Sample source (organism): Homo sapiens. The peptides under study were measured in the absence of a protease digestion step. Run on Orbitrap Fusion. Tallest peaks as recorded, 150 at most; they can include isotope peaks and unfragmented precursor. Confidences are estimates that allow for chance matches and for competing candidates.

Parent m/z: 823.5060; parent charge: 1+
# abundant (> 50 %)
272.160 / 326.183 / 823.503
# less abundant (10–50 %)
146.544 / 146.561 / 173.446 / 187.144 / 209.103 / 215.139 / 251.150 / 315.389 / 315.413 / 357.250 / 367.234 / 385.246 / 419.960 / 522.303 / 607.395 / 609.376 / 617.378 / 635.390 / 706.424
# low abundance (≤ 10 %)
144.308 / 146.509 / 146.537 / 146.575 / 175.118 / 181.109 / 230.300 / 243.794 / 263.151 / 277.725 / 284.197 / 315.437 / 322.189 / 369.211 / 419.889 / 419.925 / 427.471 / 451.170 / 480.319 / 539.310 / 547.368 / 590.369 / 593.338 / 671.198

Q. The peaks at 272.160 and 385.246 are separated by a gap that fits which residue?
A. They sit 113.086 apart, and that matches leucine or isoleucine (L/I) (residue mass 113.084).

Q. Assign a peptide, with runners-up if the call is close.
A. {"TIGLIHAV": 0.98}

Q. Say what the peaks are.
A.
326.183: y3
609.376: y6
215.139: b2
272.160: b3
385.246: b4
635.390: b6
706.424: b7
367.234: b4-H2O
480.319: b5-H2O
617.378: b6-H2O
187.144: a2
357.250: a4
607.395: a6
823.503: parent
181.109: internal HA-CO
209.103: internal HA
251.150: internal IH
284.197: internal IGL
322.189: internal IHA

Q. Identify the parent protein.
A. Ubiquitin carboxyl-terminal hydrolase isozyme L1 (UCHL1, P09936), residues 92 to 99.